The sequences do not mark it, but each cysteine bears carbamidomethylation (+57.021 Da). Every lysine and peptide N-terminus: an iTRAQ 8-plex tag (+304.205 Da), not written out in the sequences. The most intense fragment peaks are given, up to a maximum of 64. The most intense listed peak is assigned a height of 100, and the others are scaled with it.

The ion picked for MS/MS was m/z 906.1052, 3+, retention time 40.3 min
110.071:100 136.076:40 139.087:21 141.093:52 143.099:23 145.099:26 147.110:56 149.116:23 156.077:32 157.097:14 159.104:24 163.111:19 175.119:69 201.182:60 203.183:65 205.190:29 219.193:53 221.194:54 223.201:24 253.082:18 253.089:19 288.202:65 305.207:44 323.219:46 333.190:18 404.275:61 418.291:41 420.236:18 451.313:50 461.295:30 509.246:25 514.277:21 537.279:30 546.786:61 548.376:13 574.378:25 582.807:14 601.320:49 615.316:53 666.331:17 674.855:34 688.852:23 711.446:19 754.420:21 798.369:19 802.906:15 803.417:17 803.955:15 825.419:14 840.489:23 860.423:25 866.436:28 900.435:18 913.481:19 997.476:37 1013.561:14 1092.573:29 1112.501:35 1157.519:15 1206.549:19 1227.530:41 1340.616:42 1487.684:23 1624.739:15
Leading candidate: VGIHEHDHFLDDMSLEAYQR (99%)
Mods: only the fixed ones; Elemental formula: C112[13C]7H178N33[15N]O37S; Error: -3.0 ppm; Taxon: Penaeus vannamei; Precursor neutral mass: 2715.294 Da
Interpreted peaks: 110.071 imm H; 136.076 imm Y; 175.119 y1; 404.275 b1; 461.295 b2; 537.279 y4; 546.786 b7 2+; 615.316 b8 2+; 688.852 b9 2+; 711.446 b4; 802.906 b11 2+; 840.489 b5; 860.423 b12 2+; 866.436 y7; 900.435 precursor-NH3 3+; 997.476 y8; 1092.573 b7; 1112.501 y9; 1227.530 y10; 1340.616 y11; 1487.684 y12; 1624.739 y13

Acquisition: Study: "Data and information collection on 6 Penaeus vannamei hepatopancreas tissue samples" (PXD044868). Derived from Penaeus vannamei. Recorded for this sample: material: hepatopancreas; treatment: white spot syndrome virus infection; time: 12 h post infection. Digestion of the proteins employed trypsin. Note that the instrument was Q Exactive HF.